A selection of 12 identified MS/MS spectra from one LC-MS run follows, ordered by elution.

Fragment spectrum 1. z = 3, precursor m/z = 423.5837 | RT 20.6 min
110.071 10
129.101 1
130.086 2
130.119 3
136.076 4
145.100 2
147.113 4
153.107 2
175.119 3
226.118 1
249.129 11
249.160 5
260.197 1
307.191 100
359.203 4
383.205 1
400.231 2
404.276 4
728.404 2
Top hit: [iTRAQ8plex]-VHSQIPQR
Chance of being right: 90%
Matched peaks: 175.119 -> y1, 400.231 -> y3, 728.404 -> y6, 404.276 -> b1, 383.205 -> y3-NH3, 110.071 -> immonium H

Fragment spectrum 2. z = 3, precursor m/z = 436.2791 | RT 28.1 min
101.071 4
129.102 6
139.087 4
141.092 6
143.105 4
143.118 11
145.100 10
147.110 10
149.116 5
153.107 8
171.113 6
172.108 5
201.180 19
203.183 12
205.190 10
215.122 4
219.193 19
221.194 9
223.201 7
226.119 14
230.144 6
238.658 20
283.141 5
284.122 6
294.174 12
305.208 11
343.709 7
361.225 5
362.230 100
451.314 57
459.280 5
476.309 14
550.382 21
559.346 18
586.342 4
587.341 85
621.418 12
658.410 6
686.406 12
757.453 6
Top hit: [iTRAQ8plex]-GPQVAVK[iTRAQ8plex]
Chance of being right: 99%
Matched peaks: 451.314 -> y1, 550.382 -> y2, 621.418 -> y3, 362.230 -> b1, 459.280 -> b2, 587.341 -> b3, 686.406 -> b4, 757.453 -> b5, 559.346 -> a3, 658.410 -> a4, 101.071 -> immonium Q, 305.208 -> cleaved tag

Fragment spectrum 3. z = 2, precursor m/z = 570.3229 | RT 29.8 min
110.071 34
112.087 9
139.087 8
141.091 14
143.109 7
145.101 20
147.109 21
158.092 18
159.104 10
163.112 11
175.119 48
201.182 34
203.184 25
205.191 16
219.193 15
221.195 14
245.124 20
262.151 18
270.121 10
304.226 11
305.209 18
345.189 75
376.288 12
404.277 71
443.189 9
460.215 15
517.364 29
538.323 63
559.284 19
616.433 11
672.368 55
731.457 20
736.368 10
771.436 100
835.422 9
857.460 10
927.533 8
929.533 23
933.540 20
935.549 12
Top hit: [iTRAQ8plex]-VLVDM[Oxidation]SR
Chance of being right: 99%
Matched peaks: 175.119 -> y1, 262.151 -> y2, 736.368 -> y6, 404.277 -> b1, 517.364 -> b2, 616.433 -> b3, 731.457 -> b4, 158.092 -> y1-NH3, 245.124 -> y2-NH3, 345.189 -> y3-CH4SO, 460.215 -> y4-CH4SO, 559.284 -> y5-CH4SO, 672.368 -> y6-CH4SO, 376.288 -> a1, 538.323 -> parent-CH4SO^2+, 112.087 -> immonium R-NH3

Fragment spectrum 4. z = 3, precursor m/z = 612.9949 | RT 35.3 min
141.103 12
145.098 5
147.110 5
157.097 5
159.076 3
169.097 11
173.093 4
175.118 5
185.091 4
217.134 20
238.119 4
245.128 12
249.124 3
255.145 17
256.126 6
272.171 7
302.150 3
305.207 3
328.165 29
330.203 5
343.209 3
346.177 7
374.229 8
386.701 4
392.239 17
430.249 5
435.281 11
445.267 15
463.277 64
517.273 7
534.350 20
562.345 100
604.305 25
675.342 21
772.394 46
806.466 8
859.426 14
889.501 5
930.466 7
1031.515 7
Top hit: [iTRAQ8plex]-SAVPFTASPASSSAPR
Chance of being right: 99%
Matched peaks: 175.118 -> y1, 272.171 -> y2, 343.209 -> y3, 517.273 -> y5, 604.305 -> y6, 675.342 -> y7, 772.394 -> y8, 386.701 -> y8^2+, 859.426 -> y9, 930.466 -> y10, 1031.515 -> y11, 392.239 -> b1, 463.277 -> b2, 562.345 -> b3, 806.466 -> b5, 255.145 -> y2-NH3, 445.267 -> b2-H2O, 889.501 -> b6-H2O, 435.281 -> a2, 534.350 -> a3, 141.103 -> PA-CO internal, 145.098 -> TA-CO internal, 157.097 -> SP-CO internal, 159.076 -> AS internal, 169.097 -> PA internal, 173.093 -> TA internal, 185.091 -> SP internal, 217.134 -> PF-CO internal, 245.128 -> PF internal, 249.124 -> FT internal, 328.165 -> PFT-H2O internal, 346.177 -> PFT internal

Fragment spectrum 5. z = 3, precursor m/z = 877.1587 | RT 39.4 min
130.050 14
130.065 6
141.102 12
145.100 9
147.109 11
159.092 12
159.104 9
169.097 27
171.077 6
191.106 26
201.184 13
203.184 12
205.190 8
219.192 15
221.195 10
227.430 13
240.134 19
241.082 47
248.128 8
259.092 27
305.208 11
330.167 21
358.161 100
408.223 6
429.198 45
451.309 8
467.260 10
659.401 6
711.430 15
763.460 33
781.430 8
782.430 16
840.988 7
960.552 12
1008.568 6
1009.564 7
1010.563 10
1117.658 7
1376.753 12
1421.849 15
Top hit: [Acetyl]-SEVALPAPAASTAPEK[iTRAQ8plex]PSAGK[iTRAQ8plex]
Chance of being right: 90%
Matched peaks: 763.460 -> y5, 1421.849 -> y8, 711.430 -> y8^2+, 840.988 -> y11^2+, 960.552 -> y14^2+, 130.050 -> b1, 259.092 -> b2, 358.161 -> b3, 429.198 -> b4, 241.082 -> b2-H2O, 330.167 -> a3, 141.102 -> PA-CO internal, 169.097 -> PA internal, 240.134 -> APA internal, 408.223 -> PAPAA internal, 659.401 -> PEK[iTRAQ8plex] internal

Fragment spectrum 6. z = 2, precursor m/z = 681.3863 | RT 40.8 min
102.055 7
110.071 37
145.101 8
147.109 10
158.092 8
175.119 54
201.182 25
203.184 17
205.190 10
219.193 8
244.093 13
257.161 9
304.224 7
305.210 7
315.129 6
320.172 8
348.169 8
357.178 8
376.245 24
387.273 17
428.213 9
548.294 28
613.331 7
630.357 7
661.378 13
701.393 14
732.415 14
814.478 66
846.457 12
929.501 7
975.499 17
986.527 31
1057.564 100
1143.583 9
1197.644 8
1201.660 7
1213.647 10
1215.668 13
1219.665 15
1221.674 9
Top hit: [iTRAQ8plex]-AGDLANELVR
Chance of being right: 99%
Matched peaks: 175.119 -> y1, 387.273 -> y3, 630.357 -> y5, 701.393 -> y6, 814.478 -> y7, 929.501 -> y8, 986.527 -> y9, 376.245 -> b1, 548.294 -> b3, 661.378 -> b4, 732.415 -> b5, 846.457 -> b6, 975.499 -> b7, 158.092 -> y1-NH3, 257.161 -> y2-NH3, 613.331 -> y5-NH3, 244.093 -> NE internal, 315.129 -> ANE internal, 357.178 -> NEL internal, 428.213 -> LANE internal, 102.055 -> immonium E, 305.210 -> cleaved tag

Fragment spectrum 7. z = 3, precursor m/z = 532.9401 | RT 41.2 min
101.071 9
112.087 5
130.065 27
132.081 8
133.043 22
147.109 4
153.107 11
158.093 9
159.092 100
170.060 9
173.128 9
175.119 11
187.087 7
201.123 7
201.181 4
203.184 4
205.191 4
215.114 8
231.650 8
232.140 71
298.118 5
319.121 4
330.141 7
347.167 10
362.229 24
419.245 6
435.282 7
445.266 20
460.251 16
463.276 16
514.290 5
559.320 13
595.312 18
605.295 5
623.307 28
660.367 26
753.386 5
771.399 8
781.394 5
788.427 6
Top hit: [iTRAQ8plex]-GTC[Carbamidomethyl]WQTVIDGR
Chance of being right: 99%
Matched peaks: 175.119 -> y1, 232.140 -> y2, 347.167 -> y3, 460.251 -> y4, 559.320 -> y5, 660.367 -> y6, 788.427 -> y7, 623.307 -> b3, 158.093 -> y1-NH3, 215.114 -> y2-NH3, 330.141 -> y3-NH3, 771.399 -> y7-NH3, 605.295 -> b3-H2O, 435.282 -> a2, 595.312 -> a3, 173.128 -> TV-CO internal, 201.123 -> TV internal, 101.071 -> immonium Q, 112.087 -> immonium R-NH3, 133.043 -> immonium C(cam), 159.092 -> immonium W

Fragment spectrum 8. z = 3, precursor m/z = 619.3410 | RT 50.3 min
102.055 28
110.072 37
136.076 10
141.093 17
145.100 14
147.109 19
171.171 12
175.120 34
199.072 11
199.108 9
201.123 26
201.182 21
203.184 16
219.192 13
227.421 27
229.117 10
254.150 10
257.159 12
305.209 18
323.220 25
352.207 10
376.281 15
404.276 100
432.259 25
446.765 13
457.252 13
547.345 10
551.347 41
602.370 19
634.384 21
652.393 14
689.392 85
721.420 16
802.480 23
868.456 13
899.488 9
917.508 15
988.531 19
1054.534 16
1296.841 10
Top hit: [iTRAQ8plex]-VFTSEADLSGITGVR
Chance of being right: 99%
Matched peaks: 175.120 -> y1, 432.259 -> y4, 602.370 -> y6, 689.392 -> y7, 802.480 -> y8, 917.508 -> y9, 988.531 -> y10, 404.276 -> b1, 551.347 -> b2, 652.393 -> b3, 868.456 -> b5, 1054.534 -> b7, 257.159 -> y2-NH3, 899.488 -> y9-H2O, 634.384 -> b3-H2O, 721.420 -> b4-H2O, 376.281 -> a1, 201.123 -> LS internal, 229.117 -> DL internal, 102.055 -> immonium E

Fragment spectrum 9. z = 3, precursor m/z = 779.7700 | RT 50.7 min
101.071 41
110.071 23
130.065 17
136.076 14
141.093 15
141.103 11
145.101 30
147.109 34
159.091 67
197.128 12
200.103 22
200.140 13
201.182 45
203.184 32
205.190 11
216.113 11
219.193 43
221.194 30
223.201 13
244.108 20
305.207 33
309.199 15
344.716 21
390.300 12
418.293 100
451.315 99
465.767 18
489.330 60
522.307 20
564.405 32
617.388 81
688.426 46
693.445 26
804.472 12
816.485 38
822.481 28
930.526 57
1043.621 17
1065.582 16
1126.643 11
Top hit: [iTRAQ8plex]-LAQAQNLTQGWEEIK[iTRAQ8plex]
Chance of being right: 99%
Matched peaks: 451.315 -> y1, 564.405 -> y2, 693.445 -> y3, 822.481 -> y4, 1065.582 -> y6, 418.293 -> b1, 489.330 -> b2, 617.388 -> b3, 688.426 -> b4, 816.485 -> b5, 930.526 -> b6, 1043.621 -> b7, 804.472 -> y4-H2O, 1126.643 -> b8-H2O, 390.300 -> a1, 200.103 -> AQ internal, 216.113 -> GW-CO internal, 244.108 -> GW internal, 101.071 -> immonium Q, 159.091 -> immonium W

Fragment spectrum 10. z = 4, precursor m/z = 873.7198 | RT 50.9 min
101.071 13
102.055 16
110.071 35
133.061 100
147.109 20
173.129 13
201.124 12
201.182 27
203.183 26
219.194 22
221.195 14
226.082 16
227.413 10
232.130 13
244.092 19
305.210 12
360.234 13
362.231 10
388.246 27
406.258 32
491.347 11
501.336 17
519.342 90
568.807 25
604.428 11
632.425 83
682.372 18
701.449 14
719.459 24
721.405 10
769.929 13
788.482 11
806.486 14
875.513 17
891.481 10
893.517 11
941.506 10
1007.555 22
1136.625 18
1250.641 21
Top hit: [iTRAQ8plex]-TLISSSNENLVQNLK[iTRAQ8plex]ETLHTAQETVN
Chance of being right: 90%
Matched peaks: 133.061 -> y1, 232.130 -> y2, 406.258 -> b1, 519.342 -> b2, 632.425 -> b3, 719.459 -> b4, 806.486 -> b5, 893.517 -> b6, 1007.555 -> b7, 1136.625 -> b8, 1250.641 -> b9, 501.336 -> b2-H2O, 701.449 -> b4-H2O, 788.482 -> b5-H2O, 875.513 -> b6-H2O, 491.347 -> a2, 604.428 -> a3, 173.129 -> IS-CO internal, 201.124 -> IS internal, 226.082 -> NE-H2O internal, 244.092 -> NE internal, 101.071 -> immonium Q, 102.055 -> immonium E, 110.071 -> immonium H, 305.210 -> cleaved tag

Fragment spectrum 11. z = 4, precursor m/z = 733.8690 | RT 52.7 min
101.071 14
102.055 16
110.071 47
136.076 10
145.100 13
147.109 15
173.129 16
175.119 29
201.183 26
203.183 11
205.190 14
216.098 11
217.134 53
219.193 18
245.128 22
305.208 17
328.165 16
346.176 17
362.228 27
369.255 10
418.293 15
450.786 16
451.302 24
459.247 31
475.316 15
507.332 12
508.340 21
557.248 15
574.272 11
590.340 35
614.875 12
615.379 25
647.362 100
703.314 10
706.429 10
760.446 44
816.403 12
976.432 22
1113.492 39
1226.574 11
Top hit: [iTRAQ8plex]-GLDGIPFTVDATSQIHC[Carbamidomethyl]IEDFHR
Chance of being right: 99%
Matched peaks: 175.119 -> y1, 459.247 -> y3, 574.272 -> y4, 703.314 -> y5, 816.403 -> y6, 976.432 -> y7, 1113.492 -> y8, 557.248 -> y8^2+, 1226.574 -> y9, 362.228 -> b1, 475.316 -> b2, 590.340 -> b3, 647.362 -> b4, 760.446 -> b5, 216.098 -> SQ internal, 217.134 -> PF-CO internal, 245.128 -> PF internal, 328.165 -> PFT-H2O internal, 346.176 -> PFT internal, 101.071 -> immonium Q, 102.055 -> immonium E, 110.071 -> immonium H

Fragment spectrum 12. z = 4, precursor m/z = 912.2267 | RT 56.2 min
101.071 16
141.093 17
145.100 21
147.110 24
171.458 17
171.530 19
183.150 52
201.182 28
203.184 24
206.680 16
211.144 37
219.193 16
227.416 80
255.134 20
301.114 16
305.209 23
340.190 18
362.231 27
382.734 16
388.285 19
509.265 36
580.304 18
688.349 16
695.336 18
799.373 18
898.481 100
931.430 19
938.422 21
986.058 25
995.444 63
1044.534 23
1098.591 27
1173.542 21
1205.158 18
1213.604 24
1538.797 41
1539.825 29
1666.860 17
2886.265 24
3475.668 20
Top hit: [iTRAQ8plex]-GM[Oxidation]ADQDGLEPIIDK[iTRAQ8plex]PLDDSLPLEMVGPR
Chance of being right: 90%
Matched peaks: 688.349 -> y6, 898.481 -> y8, 1098.591 -> y10, 1213.604 -> y11, 1538.797 -> y14, 986.058 -> y15^2+, 1205.158 -> y19^2+, 362.231 -> b1, 509.265 -> b2, 580.304 -> b3, 695.336 -> b4, 938.422 -> b6, 995.444 -> b7, 183.150 -> PI-CO internal, 211.144 -> PI internal, 301.114 -> QDG internal, 101.071 -> immonium Q

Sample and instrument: The sample under study is from Capra hircus. Conditions of this sample: strain: Anhui white goat; material: ovary; itraq mix: prepubertal and pubertal ovaries. Proteolysis was carried out with trypsin. The instrument in this experiment was Q Exactive HF.